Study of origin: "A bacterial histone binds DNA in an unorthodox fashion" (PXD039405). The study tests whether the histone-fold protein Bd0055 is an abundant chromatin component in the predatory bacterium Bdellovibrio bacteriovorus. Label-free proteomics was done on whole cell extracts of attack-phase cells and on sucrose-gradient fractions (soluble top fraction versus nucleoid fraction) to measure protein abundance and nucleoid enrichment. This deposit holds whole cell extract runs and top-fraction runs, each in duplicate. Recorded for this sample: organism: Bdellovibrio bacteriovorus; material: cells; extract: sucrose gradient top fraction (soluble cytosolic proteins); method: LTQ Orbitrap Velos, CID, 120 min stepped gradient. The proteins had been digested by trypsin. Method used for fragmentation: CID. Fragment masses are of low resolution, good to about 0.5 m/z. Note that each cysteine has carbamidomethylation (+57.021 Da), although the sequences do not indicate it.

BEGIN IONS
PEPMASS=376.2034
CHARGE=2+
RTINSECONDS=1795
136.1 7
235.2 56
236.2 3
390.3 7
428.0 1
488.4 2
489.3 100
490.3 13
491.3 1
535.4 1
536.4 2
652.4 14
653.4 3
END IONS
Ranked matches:
1. VYVEGGK: confident
Modified residues: none | Chemical formula: C34H54N8O11 | Monoisotopic mass: 750.3912 Da | Error: +1.4 ppm | Intensity explained: 95% | Backbone bonds with an ion: 3 of 6 | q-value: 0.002 | Observed mass: 750.392 Da
Fragment annotation: 136.1 is immonium Y, 235.2 is a2, 390.3 is y4, 489.3 is y5, 490.3 is y5 13C, 652.4 is y6, 653.4 is y6 13C